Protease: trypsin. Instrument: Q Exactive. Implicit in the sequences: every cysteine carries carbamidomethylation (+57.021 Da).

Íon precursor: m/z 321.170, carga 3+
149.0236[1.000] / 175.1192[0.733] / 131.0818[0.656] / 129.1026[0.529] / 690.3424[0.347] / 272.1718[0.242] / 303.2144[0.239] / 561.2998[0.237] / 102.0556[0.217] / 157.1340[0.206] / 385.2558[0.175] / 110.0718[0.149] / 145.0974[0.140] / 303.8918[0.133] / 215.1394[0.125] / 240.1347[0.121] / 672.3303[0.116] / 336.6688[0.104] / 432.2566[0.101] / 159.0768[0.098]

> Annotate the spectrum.
ion	m/z
immonium E	102.06
a2	131.08
b2	159.08
y1	175.12
y2	303.21
y5-H2O^2	336.67
y3	432.26
y4	561.30
y5-H2O	672.33
y5	690.34

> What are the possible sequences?
SALEEEKR - 99%

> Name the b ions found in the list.
b2.

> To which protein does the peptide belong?
Myocilin (Myoc, O70624), residues 136 to 143; number of other genes with the same peptide: 1.

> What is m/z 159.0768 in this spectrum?
m/z 159.0768 is b2: the first 2 residues (SA), charge 1+.